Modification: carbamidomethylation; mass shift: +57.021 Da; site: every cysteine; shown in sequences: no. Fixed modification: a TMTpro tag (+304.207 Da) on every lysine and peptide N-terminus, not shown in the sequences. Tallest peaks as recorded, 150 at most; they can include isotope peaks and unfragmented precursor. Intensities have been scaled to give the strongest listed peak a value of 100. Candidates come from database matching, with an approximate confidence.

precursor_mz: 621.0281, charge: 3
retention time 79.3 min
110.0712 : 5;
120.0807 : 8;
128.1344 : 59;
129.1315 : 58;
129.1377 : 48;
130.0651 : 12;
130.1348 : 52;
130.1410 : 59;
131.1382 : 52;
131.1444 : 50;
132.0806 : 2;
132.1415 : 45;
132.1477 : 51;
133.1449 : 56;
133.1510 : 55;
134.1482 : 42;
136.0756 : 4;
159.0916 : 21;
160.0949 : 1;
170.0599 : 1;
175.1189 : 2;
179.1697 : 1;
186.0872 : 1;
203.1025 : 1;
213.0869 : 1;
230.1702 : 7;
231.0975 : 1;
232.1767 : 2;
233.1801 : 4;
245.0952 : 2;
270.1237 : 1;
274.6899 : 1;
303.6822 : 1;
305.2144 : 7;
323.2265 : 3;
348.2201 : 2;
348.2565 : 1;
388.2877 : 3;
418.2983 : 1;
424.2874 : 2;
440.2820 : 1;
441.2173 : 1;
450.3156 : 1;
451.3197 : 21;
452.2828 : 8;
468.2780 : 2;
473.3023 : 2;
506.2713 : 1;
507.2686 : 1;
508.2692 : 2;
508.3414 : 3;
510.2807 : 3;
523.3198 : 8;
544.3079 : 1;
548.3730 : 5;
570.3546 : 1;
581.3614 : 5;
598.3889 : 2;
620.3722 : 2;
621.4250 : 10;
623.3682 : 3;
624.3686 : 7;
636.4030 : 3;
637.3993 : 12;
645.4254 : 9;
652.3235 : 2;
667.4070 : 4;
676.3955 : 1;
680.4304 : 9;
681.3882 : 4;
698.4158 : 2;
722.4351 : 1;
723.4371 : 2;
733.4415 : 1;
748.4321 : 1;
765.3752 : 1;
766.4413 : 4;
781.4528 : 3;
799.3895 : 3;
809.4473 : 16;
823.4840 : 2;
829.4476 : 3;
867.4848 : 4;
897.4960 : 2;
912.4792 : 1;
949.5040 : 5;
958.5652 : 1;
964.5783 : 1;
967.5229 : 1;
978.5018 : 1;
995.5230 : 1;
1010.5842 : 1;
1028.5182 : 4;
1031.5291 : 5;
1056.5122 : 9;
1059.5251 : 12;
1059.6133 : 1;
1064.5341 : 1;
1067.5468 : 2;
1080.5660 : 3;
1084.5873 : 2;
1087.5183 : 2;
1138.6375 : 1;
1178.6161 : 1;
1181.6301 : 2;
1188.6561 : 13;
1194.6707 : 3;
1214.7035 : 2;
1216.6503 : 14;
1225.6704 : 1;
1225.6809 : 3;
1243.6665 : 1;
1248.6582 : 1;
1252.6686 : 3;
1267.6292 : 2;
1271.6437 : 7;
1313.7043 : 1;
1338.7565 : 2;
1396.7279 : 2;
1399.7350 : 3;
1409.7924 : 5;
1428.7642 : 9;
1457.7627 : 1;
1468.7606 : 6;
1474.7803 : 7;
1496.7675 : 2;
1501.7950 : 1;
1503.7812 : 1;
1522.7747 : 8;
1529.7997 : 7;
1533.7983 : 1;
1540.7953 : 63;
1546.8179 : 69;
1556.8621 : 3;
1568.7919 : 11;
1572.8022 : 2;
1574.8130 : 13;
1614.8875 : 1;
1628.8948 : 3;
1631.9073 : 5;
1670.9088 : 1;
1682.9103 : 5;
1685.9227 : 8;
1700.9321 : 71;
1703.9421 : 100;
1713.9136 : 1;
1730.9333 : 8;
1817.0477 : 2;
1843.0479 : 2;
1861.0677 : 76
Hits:
1) FALSQLTEPPK, carrying a sodium ion in place of a proton (+21.982 Da) at an undetermined site, probability 40%
Measured neutral mass: 1860.062 Da
Fragment assignments:
ion	m/z
F immonium	120.0807
reporter ion	128.1344
reporter ion	129.1315
reporter ion	129.1377
reporter ion	130.1348
reporter ion	130.1410
reporter ion	131.1382
reporter ion	131.1444
reporter ion	132.1415
reporter ion	132.1477
reporter ion	133.1449
reporter ion	133.1510
reporter ion	134.1482
y2++	274.6899
whole tag	305.2144
a1	424.2874
y1	451.3197
b1	452.2828
b2	523.3198
y2	548.3730
b3	636.4030
y3	645.4254
b4	723.4371
y5	897.4960
b6	964.5783
y6	1010.5842
y7	1138.6375
a8	1188.6561
b8	1216.6503
y8	1225.6704
b9	1313.7043
y9	1338.7565
y10	1409.7924
precursor	1861.0677

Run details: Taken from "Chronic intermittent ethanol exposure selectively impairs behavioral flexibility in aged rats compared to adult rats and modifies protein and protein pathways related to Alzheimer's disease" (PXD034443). The sample derives from Rattus norvegicus. Experimental condition: material: hippocampus; time: aged (70 weeks old at start); tmt mix: ethanol gavage and water gavage rats; fraction: 14. Protein digestion was performed with trypsin. The mass spectrometer used for acquisition was Q Exactive HF.